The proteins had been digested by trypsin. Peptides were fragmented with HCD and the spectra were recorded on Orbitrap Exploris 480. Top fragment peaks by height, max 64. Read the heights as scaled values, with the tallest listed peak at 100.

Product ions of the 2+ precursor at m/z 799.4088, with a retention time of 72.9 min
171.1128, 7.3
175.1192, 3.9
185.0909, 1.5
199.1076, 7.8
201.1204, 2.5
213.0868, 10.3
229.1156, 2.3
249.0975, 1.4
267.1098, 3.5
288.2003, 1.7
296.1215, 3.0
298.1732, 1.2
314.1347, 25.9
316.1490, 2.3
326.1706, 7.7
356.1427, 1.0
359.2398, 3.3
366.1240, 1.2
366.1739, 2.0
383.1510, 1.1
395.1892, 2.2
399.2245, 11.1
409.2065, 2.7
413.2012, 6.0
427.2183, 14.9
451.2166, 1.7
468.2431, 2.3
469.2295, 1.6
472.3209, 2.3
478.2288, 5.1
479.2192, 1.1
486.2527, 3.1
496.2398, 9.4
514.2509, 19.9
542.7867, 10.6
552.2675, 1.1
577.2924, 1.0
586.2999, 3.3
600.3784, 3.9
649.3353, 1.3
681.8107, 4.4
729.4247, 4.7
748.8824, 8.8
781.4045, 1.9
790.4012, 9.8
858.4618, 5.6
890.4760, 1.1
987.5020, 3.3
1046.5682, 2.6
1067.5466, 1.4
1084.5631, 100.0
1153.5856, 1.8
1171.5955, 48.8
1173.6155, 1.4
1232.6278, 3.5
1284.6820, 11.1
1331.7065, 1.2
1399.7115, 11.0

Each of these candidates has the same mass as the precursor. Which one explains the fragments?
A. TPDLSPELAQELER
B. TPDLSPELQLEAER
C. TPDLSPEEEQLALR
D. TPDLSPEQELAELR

Which one? C, TPDLSPEEEQLALR. Matched b and y ion counts: 14 for A, 14 for B, 19 for C and 15 for D.

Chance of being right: 0.99
Matched peaks: 175.1192 -> y1; 288.2003 -> y2; 359.2398 -> y3; 472.3209 -> y4; 600.3784 -> y5; 729.4247 -> y6; 858.4618 -> y7; 987.5020 -> y8; 1084.5631 -> y9; 542.7867 -> y9++; 1171.5955 -> y10; 586.2999 -> y10++; 1284.6820 -> y11; 1399.7115 -> y12; 748.8824 -> y13++; 199.1076 -> b2; 314.1347 -> b3; 427.2183 -> b4; 514.2509 -> b5; 1067.5466 -> y9-NH3; 1153.5856 -> y10-H2O; 577.2924 -> y10-H2O++; 296.1215 -> b3-H2O; 409.2065 -> b4-H2O; 496.2398 -> b5-H2O; 171.1128 -> a2; 399.2245 -> a4; 486.2527 -> a5; 790.4012 -> precursor-H2O++; 185.0909 -> internal-SP; 213.0868 -> internal-PD; 298.1732 -> internal-LSP; 316.1490 -> internal-DLS; 326.1706 -> internal-PDL; 356.1427 -> internal-PEE; 413.2012 -> internal-PDLS